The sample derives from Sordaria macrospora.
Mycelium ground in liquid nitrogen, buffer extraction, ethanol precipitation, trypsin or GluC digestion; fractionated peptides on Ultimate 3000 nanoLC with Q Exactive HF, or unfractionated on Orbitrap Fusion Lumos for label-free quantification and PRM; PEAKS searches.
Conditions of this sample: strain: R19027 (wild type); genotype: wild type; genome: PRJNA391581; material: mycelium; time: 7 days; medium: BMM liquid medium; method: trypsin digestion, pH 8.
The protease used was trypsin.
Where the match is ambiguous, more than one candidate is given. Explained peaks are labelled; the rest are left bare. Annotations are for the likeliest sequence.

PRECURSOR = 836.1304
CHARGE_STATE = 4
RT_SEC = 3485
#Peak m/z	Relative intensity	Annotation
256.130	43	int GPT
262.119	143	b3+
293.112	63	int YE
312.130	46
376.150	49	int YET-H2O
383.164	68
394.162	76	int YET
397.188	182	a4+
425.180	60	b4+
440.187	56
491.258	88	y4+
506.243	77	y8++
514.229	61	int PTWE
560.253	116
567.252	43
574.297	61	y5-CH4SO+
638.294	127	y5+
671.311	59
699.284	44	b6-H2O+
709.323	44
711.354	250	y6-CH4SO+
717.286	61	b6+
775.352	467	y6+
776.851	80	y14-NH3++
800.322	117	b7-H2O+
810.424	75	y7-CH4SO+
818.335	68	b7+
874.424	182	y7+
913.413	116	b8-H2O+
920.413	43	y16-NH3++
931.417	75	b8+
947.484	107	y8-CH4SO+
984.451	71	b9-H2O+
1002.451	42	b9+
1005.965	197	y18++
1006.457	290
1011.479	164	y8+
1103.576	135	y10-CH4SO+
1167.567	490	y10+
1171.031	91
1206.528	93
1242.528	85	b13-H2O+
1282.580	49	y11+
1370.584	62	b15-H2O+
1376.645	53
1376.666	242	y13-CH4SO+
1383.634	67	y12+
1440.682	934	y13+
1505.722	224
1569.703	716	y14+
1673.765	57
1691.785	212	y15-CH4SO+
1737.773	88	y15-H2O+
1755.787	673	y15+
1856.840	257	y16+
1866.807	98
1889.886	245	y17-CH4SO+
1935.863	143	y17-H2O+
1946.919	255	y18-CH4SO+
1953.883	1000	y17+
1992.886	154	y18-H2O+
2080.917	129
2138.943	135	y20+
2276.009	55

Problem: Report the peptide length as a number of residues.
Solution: A total of 32 residues.

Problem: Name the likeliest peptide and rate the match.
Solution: GFGYYETIAGGSGAGPTWEGTDGVHVHM(+15.99)TNTR (confidence 0.99)